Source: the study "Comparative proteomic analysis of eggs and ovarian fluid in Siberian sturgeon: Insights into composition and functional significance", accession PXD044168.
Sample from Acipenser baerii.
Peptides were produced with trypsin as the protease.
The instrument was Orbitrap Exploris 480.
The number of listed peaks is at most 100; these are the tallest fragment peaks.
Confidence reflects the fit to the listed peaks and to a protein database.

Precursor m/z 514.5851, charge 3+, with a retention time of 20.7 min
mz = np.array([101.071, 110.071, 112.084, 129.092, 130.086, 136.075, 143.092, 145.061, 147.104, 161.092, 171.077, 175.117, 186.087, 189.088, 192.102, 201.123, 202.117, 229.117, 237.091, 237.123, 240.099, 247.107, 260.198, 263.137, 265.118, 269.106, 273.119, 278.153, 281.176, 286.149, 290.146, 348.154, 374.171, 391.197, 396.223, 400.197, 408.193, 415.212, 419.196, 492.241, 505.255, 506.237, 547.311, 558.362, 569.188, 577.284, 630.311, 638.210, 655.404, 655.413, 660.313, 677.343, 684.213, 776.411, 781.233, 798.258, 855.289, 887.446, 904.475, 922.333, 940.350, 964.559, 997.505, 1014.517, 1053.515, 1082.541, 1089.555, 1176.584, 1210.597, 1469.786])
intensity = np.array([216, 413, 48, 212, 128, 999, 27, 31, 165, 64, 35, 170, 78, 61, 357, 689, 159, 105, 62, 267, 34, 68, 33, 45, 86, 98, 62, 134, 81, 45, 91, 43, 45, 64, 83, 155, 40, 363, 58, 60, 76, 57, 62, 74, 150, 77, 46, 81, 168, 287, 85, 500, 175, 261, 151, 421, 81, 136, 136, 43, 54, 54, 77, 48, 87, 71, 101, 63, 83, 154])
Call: YTTSGQQVYVHMK
How sure: 0.99
Calculated mass: 1540.7344 Da | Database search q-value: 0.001 | Residues the ladder does not order: Y1-T2, G5-Q6, Y9-V10, M12-K13
Fragment annotation: Imm-Q = 101.071, Imm-H = 110.071, y1-NH3 = 130.086, Imm-Y = 136.075, a2 = 237.123, b2-H2O = 247.107, b2 = 265.118, int SGQ = 273.119, y2 = 278.153, b3-H2O = 348.154, int QVY = 391.197, int YVH = 400.197, y3 = 415.212, y11-H2O++ = 630.311, y5-NH3 = 660.313, y5 = 677.343, y6 = 776.411, y7-NH3 = 887.446, y7 = 904.475, y9 = 1089.555, y10 = 1176.584